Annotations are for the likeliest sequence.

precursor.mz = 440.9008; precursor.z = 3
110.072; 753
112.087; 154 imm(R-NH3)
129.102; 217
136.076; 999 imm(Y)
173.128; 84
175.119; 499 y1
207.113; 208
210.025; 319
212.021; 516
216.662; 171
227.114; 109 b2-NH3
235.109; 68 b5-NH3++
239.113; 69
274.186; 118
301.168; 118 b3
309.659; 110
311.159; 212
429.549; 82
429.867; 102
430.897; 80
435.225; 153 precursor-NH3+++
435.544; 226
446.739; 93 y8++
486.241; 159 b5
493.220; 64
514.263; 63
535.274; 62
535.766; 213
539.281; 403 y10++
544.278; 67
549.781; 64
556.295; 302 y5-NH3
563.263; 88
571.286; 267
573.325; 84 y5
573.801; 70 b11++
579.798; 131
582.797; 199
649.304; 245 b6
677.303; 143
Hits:
1. SRGQGYVGGQRR 0.99
Modified residues: none
Formula: C53H89N23O17
Calculated mass: 1319.6807 Da
Precursor mass error: -0.1 ppm
Share of listed intensity explained: 43%
Bonds covered: 7 of 11
Protein: Heterogeneous nuclear ribonucleoprotein U-like protein 2 (HNRNPUL2, Q1KMD3)
Protein positions: 655-666
Taxon: Homo sapiens
Stretches of unproven order: S1-R2, G8-R11

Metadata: Organism: Homo sapiens. The protease used was trypsin.